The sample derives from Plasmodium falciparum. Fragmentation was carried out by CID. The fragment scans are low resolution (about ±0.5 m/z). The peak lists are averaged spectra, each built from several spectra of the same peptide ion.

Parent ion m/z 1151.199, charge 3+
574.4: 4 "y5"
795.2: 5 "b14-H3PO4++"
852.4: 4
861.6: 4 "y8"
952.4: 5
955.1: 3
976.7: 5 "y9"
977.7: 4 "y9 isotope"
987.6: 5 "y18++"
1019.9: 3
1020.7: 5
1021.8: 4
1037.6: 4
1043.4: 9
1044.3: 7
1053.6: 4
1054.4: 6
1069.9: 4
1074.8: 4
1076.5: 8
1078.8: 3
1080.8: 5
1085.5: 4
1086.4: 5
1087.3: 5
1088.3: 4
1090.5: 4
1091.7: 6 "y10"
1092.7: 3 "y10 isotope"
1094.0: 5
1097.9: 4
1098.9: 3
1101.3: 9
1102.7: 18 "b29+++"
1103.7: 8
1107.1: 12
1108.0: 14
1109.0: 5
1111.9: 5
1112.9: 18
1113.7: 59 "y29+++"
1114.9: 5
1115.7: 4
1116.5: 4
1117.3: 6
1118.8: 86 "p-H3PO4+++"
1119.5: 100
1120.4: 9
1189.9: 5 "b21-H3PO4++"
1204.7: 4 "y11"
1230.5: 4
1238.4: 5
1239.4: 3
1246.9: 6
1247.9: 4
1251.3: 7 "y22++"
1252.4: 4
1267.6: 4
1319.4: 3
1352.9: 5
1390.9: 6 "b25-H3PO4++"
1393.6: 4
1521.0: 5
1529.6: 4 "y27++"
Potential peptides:
* NLS[Phospho]QILSDREEIAHNMQSTLDDATDAWGIK (prob. 0.60)
* NLSQILS[Phospho]DREEIAHNMQSTLDDATDAWGIK (prob. 0.30)